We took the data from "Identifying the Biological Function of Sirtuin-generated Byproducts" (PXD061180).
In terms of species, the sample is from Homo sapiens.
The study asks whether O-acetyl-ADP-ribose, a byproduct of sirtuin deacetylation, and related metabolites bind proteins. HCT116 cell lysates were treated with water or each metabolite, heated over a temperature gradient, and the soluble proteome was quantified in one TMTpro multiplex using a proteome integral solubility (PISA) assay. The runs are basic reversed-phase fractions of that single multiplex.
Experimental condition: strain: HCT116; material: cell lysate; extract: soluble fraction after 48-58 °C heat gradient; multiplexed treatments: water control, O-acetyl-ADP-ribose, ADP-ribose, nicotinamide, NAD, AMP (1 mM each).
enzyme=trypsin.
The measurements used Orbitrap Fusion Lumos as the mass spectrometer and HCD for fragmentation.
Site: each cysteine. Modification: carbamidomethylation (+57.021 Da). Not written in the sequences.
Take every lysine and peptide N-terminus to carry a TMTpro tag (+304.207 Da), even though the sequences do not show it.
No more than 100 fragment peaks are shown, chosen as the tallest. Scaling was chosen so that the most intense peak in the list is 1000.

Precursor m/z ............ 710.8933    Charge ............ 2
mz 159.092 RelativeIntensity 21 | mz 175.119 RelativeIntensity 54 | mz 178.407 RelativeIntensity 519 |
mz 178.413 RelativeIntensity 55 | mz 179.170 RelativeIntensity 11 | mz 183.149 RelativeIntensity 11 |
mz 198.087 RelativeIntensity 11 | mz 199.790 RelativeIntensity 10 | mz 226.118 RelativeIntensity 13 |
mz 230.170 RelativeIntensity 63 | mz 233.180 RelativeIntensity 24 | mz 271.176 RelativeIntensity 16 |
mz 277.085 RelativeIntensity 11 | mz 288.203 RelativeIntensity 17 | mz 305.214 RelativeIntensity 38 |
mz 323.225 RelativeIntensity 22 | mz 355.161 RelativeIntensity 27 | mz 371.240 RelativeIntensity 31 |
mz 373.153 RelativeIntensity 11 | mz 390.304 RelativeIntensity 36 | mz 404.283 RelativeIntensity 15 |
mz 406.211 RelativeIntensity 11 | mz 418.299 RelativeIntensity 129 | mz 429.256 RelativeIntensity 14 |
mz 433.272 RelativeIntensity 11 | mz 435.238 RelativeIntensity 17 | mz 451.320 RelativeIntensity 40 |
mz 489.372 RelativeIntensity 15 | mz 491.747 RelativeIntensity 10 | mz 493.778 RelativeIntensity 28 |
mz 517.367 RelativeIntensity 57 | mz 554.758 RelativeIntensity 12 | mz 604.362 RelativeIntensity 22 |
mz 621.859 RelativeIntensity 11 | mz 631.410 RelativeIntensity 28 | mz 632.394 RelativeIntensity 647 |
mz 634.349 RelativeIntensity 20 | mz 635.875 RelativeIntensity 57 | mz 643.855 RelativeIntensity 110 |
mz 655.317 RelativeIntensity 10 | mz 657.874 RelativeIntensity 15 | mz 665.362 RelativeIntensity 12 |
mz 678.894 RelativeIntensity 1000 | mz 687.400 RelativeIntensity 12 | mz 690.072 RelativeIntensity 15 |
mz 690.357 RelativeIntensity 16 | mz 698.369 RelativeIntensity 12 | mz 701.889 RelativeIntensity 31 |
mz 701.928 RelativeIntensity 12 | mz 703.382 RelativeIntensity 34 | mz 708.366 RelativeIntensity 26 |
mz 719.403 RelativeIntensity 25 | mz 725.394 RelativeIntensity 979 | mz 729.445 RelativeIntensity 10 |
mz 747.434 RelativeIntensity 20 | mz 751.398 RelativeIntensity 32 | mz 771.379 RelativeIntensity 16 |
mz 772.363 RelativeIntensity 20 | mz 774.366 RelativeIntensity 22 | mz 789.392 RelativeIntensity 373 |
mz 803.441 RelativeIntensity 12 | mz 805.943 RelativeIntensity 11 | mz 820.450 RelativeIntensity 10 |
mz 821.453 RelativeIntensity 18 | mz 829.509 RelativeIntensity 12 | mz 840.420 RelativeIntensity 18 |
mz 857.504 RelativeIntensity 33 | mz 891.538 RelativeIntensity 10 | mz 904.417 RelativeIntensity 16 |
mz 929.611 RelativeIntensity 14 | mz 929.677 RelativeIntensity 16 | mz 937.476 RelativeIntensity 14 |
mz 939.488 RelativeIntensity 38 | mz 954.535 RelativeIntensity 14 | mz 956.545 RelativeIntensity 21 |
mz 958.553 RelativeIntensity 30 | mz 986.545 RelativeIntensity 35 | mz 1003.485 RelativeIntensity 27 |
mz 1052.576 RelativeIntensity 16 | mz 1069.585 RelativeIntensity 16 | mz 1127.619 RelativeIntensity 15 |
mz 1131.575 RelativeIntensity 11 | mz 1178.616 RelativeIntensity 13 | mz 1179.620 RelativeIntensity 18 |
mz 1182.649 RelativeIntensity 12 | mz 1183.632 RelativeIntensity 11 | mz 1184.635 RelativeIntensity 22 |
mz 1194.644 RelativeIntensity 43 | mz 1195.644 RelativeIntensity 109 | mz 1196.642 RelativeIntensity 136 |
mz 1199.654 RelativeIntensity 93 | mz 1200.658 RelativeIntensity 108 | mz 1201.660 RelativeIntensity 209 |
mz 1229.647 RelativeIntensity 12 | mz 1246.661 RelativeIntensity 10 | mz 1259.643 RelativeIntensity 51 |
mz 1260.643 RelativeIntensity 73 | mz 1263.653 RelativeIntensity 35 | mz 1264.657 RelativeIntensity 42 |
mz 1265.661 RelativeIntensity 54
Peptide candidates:
* LVDPQEM[+15.9949]LR, 0.99
Mods: oxidation on M7; Elemental formula: C55[13C]7H106N14[15N]2O19S; Mass error: +0.3 ppm; Cleavages seen: 8 of 8; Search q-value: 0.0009; From protein: NADPH:adrenodoxin oxidoreductase, mitochondrial (FDXR, P22570)
Peaks accounted for: 175.119 y1, 271.176 y2-17, 288.203 y2, 305.214 whole tag, 355.161 int. PQE, 371.240 y3-64, 390.304 a1, 418.299 b1, 435.238 y3, 489.372 a2, 517.367 b2, 632.394 b3, 678.894 precursor-64(2+), 701.889 precursor-18(2+), 725.394 y6-64, 729.445 b4, 771.379 y6-18, 772.363 y6-17, 789.392 y6, 829.509 a5, 840.420 y7-64, 857.504 b5, 904.417 y7, 939.488 y8-64, 958.553 a6, 986.545 b6, 1003.485 y8, 1069.585 b7-64, 1229.647 b8-17, 1246.661 b8